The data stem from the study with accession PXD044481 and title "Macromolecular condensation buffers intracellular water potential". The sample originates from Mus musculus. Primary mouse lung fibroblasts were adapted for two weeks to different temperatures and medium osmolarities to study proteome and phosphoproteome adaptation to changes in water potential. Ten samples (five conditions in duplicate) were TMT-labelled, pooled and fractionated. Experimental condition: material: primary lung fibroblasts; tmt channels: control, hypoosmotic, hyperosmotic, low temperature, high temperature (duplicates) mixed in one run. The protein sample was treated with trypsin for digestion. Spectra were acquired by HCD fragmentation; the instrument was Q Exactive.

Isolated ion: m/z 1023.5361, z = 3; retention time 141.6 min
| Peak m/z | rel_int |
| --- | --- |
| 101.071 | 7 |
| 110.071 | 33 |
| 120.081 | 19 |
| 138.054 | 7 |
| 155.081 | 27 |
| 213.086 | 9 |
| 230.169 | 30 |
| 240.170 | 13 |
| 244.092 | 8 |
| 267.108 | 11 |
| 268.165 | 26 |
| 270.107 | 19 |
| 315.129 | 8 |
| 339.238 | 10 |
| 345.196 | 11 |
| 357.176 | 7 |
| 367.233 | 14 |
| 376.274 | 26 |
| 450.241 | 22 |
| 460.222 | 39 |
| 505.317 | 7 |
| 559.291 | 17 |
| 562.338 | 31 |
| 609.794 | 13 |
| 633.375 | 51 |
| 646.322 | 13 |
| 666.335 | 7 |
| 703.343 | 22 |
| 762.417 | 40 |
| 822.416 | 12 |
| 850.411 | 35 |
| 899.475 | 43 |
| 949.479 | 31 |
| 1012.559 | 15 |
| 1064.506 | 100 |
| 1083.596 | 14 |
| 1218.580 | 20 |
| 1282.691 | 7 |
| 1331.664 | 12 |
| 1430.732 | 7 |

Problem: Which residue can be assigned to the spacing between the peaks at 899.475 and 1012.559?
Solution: Measured gap 113.084 versus residue mass 113.084: a match to leucine or isoleucine (L/I).

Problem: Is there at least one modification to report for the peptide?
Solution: Yes: a TMT 6/10/11-plex tag on the N-terminus and a TMT 6/10/11-plex tag on K25.

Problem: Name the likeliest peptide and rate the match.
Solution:
#1 (tmt)-DDVSGFVDPGLVLQDAQALHEAGEK(tmt): 0.99

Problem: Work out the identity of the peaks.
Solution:
376.274  y1
505.317  y2
562.338  y3
633.375  y4
762.417  y5
899.475  y6
450.241  y6^2+
1012.559  y7
1083.596  y8
1282.691  y10
345.196  b1
460.222  b2
559.291  b3
646.322  b4
703.343  b5
850.411  b6
949.479  b7
1064.506  b8
1218.580  b10
1331.664  b11
1430.732  b12
822.416  a6
155.081  internal PG
213.086  internal DP
244.092  internal QD
267.108  internal HE
268.165  internal PGL
270.107  internal DPG
315.129  internal QDA
357.176  internal LQD
367.233  internal PGLV
101.071  immonium Q
110.071  immonium H
120.081  immonium F
230.169  whole tag

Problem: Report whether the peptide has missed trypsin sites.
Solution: None present.

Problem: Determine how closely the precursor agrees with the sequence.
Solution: Expected m/z 1023.5362; deviation -0.1 ppm.

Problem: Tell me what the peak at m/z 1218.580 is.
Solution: What appears at m/z 1218.580 is b10, namely the first 10 residues (DDVSGFVDPG), charge 1+.

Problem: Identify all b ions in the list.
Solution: b1, b2, b3, b4, b5, b6, b7, b8, b10, b11 and b12.